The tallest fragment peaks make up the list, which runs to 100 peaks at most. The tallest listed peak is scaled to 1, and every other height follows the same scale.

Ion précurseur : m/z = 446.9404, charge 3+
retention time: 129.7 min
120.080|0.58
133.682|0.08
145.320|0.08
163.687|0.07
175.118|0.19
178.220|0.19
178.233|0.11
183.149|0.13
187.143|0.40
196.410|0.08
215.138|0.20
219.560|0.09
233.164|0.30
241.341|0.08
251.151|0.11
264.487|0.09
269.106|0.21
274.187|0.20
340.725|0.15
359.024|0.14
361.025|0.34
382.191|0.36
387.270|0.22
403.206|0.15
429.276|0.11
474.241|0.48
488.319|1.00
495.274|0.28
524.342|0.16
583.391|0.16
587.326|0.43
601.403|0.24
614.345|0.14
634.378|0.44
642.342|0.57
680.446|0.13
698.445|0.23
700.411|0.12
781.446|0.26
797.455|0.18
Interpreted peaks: [(175.118, "y1 +R"), (403.206, "y3 +NN"), (474.241, "y4 +A"), (587.326, "y5 +L"), (700.411, "y6 +L"), (797.455, "y7 +P"), (215.138, "b2 +TL"), (429.276, "b4 +TL"), (524.342, "b5-H2O"), (187.143, "a2")]
Call: TLTLLPLLANNR
Match confidence: very high
Modified residues: none
Formula: C60H107N17O17
Theoretical neutral mass: 1337.8031 Da
Error: -2.8 ppm
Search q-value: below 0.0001
Neutral mass: 1337.799 Da
Probably co-isolated: MHLLFPLTLVR, charge 3, m/z 447.27; its peaks: b2 269.106, y2 274.187, b3 382.191, y3 387.270, y4 488.319, b4 495.274, y5 601.403, b5 642.342

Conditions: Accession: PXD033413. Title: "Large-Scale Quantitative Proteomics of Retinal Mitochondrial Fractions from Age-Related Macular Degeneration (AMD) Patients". Material from Homo sapiens was analysed. Conditions of this sample: material: retinal pigment epithelium, organelle-enriched fraction; clinical group: early AMD (Minnesota Grading System stage 2). The digestion used trypsin. Instrument of acquisition: Orbitrap Fusion Lumos.